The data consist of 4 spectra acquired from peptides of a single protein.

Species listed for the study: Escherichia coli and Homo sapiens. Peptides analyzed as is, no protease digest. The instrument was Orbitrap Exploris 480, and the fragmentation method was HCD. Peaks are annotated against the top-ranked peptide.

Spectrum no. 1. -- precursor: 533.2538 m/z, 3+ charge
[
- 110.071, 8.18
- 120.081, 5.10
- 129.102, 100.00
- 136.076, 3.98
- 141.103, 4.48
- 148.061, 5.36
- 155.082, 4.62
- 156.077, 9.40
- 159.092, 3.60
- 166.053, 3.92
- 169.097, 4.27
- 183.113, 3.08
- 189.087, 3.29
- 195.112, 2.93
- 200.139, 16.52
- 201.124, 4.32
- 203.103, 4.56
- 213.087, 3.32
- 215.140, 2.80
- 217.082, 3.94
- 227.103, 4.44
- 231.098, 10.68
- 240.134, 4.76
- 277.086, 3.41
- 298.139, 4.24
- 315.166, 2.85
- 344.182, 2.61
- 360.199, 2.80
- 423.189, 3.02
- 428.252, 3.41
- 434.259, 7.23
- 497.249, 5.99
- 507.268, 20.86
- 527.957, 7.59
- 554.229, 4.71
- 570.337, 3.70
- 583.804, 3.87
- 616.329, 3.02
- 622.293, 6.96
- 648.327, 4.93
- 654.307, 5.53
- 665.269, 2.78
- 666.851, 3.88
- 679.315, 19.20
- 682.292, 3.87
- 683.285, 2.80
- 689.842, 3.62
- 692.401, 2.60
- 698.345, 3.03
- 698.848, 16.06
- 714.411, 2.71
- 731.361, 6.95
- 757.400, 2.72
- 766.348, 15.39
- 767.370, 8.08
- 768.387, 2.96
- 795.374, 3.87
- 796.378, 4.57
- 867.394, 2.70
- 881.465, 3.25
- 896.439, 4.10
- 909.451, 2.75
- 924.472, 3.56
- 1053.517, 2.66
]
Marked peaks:
360.199  y3
507.268  y4
622.293  y5
679.315  y6
766.348  y7
867.394  y8
200.139  b2
315.166  b3
428.252  b4
616.329  b6
731.361  b7
183.113  b2-NH3
298.139  b3-NH3
120.081  F immonium
Peptide call: AKDITSDTSGDFRNA (99%)

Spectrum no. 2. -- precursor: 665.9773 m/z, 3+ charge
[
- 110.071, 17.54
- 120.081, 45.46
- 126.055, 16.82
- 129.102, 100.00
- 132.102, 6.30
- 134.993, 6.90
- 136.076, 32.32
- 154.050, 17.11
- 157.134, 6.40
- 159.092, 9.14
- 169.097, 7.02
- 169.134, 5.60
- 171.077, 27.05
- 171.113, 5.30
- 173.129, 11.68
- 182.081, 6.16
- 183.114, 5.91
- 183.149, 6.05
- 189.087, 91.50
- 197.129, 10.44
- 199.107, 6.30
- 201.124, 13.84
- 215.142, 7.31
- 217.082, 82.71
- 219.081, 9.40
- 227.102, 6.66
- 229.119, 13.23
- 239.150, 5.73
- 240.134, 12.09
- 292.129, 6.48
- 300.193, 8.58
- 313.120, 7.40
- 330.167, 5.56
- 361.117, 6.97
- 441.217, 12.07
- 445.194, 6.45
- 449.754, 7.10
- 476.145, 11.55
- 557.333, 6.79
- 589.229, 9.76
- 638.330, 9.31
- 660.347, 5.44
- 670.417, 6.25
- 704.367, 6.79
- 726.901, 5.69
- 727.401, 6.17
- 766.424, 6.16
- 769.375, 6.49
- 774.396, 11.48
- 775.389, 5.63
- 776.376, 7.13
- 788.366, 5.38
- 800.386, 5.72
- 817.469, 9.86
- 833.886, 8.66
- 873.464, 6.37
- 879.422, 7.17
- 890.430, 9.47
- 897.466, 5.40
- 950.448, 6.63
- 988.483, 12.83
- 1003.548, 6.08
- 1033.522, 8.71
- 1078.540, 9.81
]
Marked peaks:
182.081  y1
313.120  y2
441.217  y3
950.448  y7
1078.540  y8
776.376  y12++
833.886  y13++
890.430  y14++
217.082  b2
330.167  b3
445.194  b4
189.087  a2
361.117  int(DMN)
476.145  int(DMND)
120.081  F immonium
136.076  Y immonium
Peptide call: SEIDMNDIKAFYQKMY (99%)

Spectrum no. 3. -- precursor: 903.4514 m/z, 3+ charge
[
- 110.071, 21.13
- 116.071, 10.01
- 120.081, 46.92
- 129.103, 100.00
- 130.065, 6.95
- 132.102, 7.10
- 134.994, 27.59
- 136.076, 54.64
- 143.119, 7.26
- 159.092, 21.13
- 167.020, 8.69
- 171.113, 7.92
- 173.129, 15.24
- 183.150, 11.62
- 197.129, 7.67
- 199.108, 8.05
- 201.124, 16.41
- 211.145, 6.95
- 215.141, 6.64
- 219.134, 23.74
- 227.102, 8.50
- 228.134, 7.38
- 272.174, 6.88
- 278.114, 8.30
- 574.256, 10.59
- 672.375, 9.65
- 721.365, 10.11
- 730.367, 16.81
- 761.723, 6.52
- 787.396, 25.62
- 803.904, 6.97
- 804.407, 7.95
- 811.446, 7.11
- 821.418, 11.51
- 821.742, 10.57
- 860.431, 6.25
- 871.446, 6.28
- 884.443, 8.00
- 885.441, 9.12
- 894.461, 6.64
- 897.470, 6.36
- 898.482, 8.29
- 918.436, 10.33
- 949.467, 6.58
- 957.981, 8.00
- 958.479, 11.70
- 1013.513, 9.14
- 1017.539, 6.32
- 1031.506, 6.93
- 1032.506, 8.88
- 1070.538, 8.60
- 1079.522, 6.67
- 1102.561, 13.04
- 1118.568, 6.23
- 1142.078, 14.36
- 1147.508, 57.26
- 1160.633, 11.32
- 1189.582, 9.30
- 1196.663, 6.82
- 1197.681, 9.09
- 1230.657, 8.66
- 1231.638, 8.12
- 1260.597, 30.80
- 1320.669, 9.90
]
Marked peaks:
132.102  y1
219.134  y2
811.446  y7
1102.561  y9
1320.669  y11
672.375  b6
787.396  b7
918.436  b8
1147.508  b10
574.256  b10++
1260.597  b11
730.367  b13++
803.904  b14++
885.441  b15++
949.467  b16++
1013.513  b17++
201.124  y2-H2O
1231.638  y10-H2O
721.365  b13-H2O++
143.119  int(GI-CO)
171.113  int(GI)
120.081  F immonium
136.076  Y immonium
804.407  b14++ isotope
Peptide call: VSRSEIDMNDIKAFYQKMYGISL (99%)

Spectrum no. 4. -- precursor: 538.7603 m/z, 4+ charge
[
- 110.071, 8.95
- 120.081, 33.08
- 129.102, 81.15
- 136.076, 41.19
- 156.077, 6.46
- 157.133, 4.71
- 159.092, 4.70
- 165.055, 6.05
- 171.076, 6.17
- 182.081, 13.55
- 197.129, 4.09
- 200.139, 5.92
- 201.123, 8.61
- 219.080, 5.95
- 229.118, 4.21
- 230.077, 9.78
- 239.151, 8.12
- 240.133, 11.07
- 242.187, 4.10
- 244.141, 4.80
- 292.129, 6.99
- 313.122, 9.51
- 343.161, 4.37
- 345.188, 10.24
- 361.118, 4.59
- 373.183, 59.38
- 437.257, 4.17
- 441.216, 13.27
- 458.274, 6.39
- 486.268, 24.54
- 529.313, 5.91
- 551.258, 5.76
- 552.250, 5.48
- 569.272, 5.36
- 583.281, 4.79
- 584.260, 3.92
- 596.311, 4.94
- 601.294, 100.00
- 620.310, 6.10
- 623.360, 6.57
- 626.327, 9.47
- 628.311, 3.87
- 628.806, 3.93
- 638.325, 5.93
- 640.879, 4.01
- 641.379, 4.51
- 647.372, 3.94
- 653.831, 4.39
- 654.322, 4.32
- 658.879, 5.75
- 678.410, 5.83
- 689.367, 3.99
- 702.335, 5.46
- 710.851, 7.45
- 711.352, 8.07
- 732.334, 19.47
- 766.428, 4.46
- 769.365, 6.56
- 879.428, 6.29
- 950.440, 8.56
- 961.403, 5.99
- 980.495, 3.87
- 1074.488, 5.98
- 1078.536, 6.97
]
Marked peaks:
182.081  y1
313.122  y2
441.216  y3
569.272  y4
950.440  y7
1078.536  y8
596.311  y9++
653.831  y10++
244.141  b2
373.183  b3
486.268  b4
601.294  b5
732.334  b6
961.403  b8
1074.488  b9
710.851  b12++
552.250  y4-NH3
583.281  b5-H2O
628.311  b11-H2O++
628.806  b11-NH3++
702.335  b12-NH3++
345.188  a3
458.274  a4
200.139  int(KA)
201.123  int(ID-CO)
229.118  int(ID)
230.077  int(ND)
242.187  int(IK)
292.129  int(YQ)
343.161  int(NDI)
361.118  int(DMN)
120.081  F immonium
136.076  Y immonium
711.352  b12++ isotope
Peptide call: RSEIDMNDIKAFYQKMY (99%)

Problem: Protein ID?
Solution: Annexin A1 (ANXA1, P04083, Homo sapiens).

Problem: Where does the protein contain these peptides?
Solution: AKDITSDTSGDFRNA (165-179), VSRSEIDMNDIKAFYQKMYGISL (301-323), RSEIDMNDIKAFYQKMY (303-319), SEIDMNDIKAFYQKMY (304-319).

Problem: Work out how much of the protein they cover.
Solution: 38 of 346 residues (11%).